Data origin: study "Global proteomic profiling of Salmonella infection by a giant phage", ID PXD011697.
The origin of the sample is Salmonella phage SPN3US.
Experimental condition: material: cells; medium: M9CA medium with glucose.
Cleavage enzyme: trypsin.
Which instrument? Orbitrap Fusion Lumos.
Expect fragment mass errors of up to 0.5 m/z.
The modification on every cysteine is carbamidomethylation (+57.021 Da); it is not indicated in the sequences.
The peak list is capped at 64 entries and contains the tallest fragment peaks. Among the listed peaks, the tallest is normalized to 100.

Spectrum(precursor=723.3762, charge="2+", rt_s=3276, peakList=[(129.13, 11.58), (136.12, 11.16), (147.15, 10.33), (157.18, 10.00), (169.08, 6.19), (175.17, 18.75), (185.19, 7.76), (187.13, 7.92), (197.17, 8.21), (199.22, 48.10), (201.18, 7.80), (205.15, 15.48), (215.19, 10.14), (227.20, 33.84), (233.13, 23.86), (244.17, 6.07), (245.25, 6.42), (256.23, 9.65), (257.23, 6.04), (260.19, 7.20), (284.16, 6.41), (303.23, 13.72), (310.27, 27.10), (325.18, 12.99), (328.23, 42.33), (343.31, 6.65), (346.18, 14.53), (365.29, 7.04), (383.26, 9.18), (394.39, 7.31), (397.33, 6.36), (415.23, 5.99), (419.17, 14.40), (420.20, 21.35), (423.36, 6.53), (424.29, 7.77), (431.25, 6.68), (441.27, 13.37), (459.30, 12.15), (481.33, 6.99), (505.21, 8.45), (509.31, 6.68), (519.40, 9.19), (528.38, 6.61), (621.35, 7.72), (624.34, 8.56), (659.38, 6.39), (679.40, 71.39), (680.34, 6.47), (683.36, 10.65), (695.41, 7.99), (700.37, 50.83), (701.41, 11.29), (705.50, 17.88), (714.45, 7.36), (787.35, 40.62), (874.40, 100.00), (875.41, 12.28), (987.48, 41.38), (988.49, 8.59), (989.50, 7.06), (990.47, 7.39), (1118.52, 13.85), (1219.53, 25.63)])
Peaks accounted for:
m/z 175.17: y1
m/z 303.23: y2
m/z 700.37: y6
m/z 787.35: y7
m/z 394.39: y7++
m/z 874.40: y8
m/z 987.48: y9
m/z 1118.52: y10
m/z 1219.53: y11
m/z 227.20: b2
m/z 328.23: b3
m/z 459.30: b4
m/z 659.38: b6
m/z 157.18: y1-H2O
m/z 415.23: y3-NH3
m/z 683.36: y6-NH3
m/z 310.27: b3-H2O
m/z 441.27: b4-H2O
m/z 199.22: a2
m/z 431.25: a4
m/z 714.45: parent-H2O++
m/z 701.41: y6 isotope
m/z 875.41: y8 isotope
m/z 988.49: y9 isotope
Possible sequences:
  LITMLSSPNGEQR 99%
Modifications: none; Molecular formula: C60H104N18O21S; Calculated monoisotopic mass: 1444.7344 Da; Error: +2.4 ppm; Share of listed intensity explained: 56%; Bonds covered: 8 of 12; Observed mass: 1444.738 Da